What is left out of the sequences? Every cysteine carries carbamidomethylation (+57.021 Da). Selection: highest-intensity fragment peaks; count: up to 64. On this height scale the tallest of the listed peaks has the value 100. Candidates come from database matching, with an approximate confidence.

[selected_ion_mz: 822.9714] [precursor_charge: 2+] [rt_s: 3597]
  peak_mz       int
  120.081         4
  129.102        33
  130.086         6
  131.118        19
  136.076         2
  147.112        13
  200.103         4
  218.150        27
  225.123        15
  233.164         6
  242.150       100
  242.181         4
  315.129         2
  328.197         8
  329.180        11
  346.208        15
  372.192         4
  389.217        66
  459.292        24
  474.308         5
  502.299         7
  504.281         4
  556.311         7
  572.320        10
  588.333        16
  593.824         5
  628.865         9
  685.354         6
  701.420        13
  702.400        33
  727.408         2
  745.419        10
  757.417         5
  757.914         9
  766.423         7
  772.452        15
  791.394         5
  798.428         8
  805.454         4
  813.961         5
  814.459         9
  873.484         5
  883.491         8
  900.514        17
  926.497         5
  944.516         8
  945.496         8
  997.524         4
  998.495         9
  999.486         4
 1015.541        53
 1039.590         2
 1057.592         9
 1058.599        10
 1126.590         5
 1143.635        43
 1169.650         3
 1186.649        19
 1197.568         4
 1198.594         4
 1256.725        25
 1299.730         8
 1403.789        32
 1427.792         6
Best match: LQFLKDQALELQAK [high]
Modifications: none; Elemental formula: C75H125N19O22; Monoisotopic mass: 1643.9247 Da; Backbone bonds with an ion: 13 of 13; From protein: Uncharacterized protein (A0A7M7Q3P4); Measured neutral mass: 1643.928 Da; Order not fixed by the main ion series: none
Matched peaks:
- b2, 242.150
- b3, 389.217
- y9, 1015.541
- y10, 1143.635
- y12^2, 702.400
- y1-H2O, 129.102
- y12, 1403.789
- y2, 218.150
- y11, 1256.725
- y4, 459.292
- b10, 1186.649
- y8, 900.514
- y5, 588.333
- y7, 772.452
- y3, 346.208
- b2-NH3, 225.123
- y1, 147.112
- y6, 701.420
- y3-NH3, 329.180
- b6, 745.419
- y10^2, 572.320
- b9 iso1, 1058.599
- prec-NH3^2, 814.459
- y13-NH3^2, 757.914
- y11^2, 628.865
- b9, 1057.592
- y8-NH3, 883.491
- y3-H2O, 328.197
- b8, 944.516
- b11, 1299.730
- b4, 502.299
- y13^2, 766.423
- y1-NH3, 130.086
- b12, 1427.792
- b10^2, 593.824
- a4, 474.308
- b7, 873.484
- prec-H2O^2, 813.961
- y13-H2O^2, 757.417
- b8-H2O, 926.497
- QA internal, 200.103
- imm(F), 120.081
- FLKD internal, 504.281
- b3-NH3, 372.192
- y9-H2O, 997.524
- DQA internal, 315.129
- b6-H2O, 727.408
- b9-H2O, 1039.590

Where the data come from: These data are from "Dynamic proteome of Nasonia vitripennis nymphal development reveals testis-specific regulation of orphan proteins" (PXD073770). The sample originates from Nasonia vitripennis. Peptides were produced with trypsin as the protease. What were the spectra measured on? Q Exactive HF.